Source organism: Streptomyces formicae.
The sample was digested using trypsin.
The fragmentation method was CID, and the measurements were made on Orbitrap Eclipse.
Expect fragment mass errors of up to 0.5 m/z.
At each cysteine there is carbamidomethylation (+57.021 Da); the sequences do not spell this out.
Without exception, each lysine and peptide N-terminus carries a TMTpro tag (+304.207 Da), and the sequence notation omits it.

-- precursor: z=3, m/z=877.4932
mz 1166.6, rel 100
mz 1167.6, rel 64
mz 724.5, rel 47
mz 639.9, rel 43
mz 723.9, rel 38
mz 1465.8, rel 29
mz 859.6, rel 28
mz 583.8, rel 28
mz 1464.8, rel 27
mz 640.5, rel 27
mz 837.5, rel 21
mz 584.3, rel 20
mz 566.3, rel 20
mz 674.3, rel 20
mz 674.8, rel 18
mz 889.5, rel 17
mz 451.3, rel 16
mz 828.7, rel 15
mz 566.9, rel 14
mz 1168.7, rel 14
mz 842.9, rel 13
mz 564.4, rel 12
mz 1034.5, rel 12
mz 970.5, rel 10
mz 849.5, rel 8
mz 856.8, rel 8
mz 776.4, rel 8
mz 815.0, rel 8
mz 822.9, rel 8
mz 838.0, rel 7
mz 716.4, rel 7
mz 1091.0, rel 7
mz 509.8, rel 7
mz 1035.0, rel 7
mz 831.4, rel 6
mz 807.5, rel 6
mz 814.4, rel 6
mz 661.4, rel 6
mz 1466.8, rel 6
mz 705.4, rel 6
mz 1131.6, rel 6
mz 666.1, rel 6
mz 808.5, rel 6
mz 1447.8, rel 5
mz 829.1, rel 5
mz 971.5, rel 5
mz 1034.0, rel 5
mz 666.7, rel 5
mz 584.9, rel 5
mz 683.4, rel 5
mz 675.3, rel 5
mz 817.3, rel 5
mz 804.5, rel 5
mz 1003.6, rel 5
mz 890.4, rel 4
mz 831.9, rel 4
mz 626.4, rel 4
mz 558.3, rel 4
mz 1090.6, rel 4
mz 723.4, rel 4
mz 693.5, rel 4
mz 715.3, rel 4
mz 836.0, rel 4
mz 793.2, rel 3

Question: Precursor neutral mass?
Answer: The m/z less the proton mass (1.00728), all multiplied by 3, is 2629.458 Da.

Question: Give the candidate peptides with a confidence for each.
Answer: VSDVALNQFSVPVYNEIK, 99%

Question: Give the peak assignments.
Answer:
y7: 1166.6
y7 isotope: 1167.6
b9²⁺: 639.9
b11-H2O²⁺: 723.9
b11 isotope: 1465.8
y7²⁺: 583.8
b11: 1464.8
b8²⁺: 566.3
b10-H2O²⁺: 674.3
b6: 889.5
y1: 451.3
y2: 564.4
b16²⁺: 1034.5
y5: 970.5
b5: 776.4
y4: 807.5
y11²⁺: 814.4
b4: 705.4
b8: 1131.6
b11-NH3: 1447.8
y5 isotope: 971.5
b10²⁺: 683.4
b7: 1003.6
b6 isotope: 890.4
b17²⁺: 1090.6
y3: 693.5

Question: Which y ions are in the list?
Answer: y1, y2, y3, y4, y5, y7 and y11.

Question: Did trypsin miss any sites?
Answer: Zero missed sites.

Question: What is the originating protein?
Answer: Oligopeptide ABC transporter, periplasmic oligopeptide-binding protein OppA (KY5_5224, A0A291QF59), residues 524 to 541.

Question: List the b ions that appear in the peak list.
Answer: b4, b5, b6, b7, b8, b9, b10, b11, b16 and b17.